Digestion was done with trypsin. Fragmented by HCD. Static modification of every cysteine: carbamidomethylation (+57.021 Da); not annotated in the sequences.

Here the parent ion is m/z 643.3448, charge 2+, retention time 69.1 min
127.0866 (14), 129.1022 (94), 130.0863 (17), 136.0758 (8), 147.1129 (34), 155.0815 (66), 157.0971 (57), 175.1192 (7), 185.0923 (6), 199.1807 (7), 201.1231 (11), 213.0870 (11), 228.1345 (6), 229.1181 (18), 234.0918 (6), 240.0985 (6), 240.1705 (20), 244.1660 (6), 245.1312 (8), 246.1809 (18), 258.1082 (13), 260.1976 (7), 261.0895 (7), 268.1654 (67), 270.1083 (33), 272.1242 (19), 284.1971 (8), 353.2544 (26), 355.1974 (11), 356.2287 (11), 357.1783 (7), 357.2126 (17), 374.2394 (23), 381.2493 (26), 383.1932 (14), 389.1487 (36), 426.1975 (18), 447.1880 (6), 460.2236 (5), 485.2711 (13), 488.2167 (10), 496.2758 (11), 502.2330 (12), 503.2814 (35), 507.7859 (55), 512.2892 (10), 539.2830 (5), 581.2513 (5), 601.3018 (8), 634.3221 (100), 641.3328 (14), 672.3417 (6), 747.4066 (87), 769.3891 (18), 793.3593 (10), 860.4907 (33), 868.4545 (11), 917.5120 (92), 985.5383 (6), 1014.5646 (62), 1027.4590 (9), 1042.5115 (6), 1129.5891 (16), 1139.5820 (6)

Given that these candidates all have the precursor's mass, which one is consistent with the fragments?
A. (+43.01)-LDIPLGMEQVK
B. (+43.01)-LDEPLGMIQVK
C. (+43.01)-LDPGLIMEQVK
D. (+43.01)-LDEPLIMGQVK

Select C ((+43.01)-LDPGLIMEQVK). b and y ions matched to peaks: 11 for A, 9 for B, 16 for C and 9 for D.

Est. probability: 0.99
Interpreted peaks: 127.0866 int. PG-28, 129.1022 a1, 130.0863 y1-17, 147.1129 y1, 155.0815 int. PG, 157.0971 b1, 185.0923 int. DP-28, 213.0870 int. DP, 228.1345 int. QV, 240.0985 int. EQ-18, 245.1312 int. IM, 246.1809 y2, 258.1082 int. EQ, 261.0895 int. ME, 268.1654 int. PGL, 270.1083 int. DPG, 272.1242 b2, 284.1971 int. GLI, 356.2287 y3-18, 357.1783 int. EQV, 357.2126 y3-17, 374.2394 y3, 381.2493 int. PGLI, 383.1932 int. DPGL, 389.1487 int. MEQ, 426.1975 b4, 485.2711 y4-18, 488.2167 int. MEQV, 502.2330 int. IMEQ, 503.2814 y4, 507.7859 y9^2, 512.2892 int. PGLIM, 539.2830 b5, 634.3221 y5, 641.3328 int. PGLIME, 747.4066 y6, 860.4907 y7, 917.5120 y8, 1014.5646 y9, 1129.5891 y10, 1139.5820 b10